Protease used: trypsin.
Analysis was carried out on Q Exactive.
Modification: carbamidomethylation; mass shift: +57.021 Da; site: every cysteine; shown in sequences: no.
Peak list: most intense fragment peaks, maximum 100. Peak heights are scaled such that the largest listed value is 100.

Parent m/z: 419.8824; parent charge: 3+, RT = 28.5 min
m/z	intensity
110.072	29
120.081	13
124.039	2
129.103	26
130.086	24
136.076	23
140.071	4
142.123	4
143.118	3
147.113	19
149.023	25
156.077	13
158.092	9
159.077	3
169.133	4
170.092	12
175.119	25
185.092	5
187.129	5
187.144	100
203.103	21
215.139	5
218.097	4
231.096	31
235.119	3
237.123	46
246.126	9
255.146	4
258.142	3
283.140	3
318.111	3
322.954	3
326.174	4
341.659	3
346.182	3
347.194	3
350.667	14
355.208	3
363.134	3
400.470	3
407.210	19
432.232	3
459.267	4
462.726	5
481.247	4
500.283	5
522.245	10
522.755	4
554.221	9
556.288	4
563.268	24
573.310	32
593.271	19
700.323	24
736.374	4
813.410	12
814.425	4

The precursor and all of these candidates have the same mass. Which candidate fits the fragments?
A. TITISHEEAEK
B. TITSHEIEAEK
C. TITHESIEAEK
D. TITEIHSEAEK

D

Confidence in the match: very strong, 99%
Peak identities:
| m/z | ion |
|---|---|
| 110.072 | Imm-H |
| 129.103 | y1-H2O |
| 130.086 | y1-NH3 |
| 147.113 | y1 |
| 187.144 | a2 |
| 203.103 | internal TE-CO |
| 215.139 | b2 |
| 231.096 | internal TE |
| 258.142 | y2-H2O |
| 341.659 | y6-H2O²⁺ |
| 347.194 | y3 |
| 350.667 | y6²⁺ |
| 407.210 | y7²⁺ |
| 462.726 | y8-H2O²⁺ |
| 522.245 | y9²⁺ |
| 563.268 | y5 |
| 700.323 | y6 |
| 813.410 | y7 |